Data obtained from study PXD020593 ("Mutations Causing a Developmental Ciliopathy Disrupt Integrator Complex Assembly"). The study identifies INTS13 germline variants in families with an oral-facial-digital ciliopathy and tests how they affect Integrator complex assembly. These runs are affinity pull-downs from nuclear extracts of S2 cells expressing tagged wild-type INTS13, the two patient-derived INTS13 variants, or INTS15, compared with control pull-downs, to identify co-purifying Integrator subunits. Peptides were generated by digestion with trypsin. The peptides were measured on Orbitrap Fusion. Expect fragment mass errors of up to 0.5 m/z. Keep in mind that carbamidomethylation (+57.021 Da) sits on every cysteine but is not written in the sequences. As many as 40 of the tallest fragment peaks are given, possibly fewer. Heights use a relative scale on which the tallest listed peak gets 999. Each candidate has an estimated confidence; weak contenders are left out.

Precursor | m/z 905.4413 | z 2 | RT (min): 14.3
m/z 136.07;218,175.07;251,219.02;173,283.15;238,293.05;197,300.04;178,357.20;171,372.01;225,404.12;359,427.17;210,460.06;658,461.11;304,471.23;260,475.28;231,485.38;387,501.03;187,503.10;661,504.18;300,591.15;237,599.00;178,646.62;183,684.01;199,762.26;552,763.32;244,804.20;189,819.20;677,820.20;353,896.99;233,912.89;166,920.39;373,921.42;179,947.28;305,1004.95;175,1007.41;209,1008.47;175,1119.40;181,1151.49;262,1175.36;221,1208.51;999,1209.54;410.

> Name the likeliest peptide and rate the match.
MSGQVVGGSSGTASTAGTVR 98%

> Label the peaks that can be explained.
175.07 [y1]; 219.02 [b2]; 357.20 [y3-H2O]; 404.12 [b4]; 503.10 [b5 or y5]; 762.26 [y8]; 763.32 [y8 isotope]; 920.39 [y10]; 921.42 [y10 isotope]; 947.28 [b11]; 1007.41 [y11]; 1119.40 [b13]; 1151.49 [y13]; 1208.51 [y14]; 1209.54 [y14 isotope]

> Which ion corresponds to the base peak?
At m/z 1208.51: y14, corresponding to the last 14 residues (GGSSGTASTAGTVR), charge 1+.

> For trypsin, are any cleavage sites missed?
Missed sites: 0.

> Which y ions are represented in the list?
y1, y8, y10, y11, y13 and y14.

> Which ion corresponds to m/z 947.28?
At m/z 947.28: b11, corresponding to the first 11 residues (MSGQVVGGSSG), charge 1+.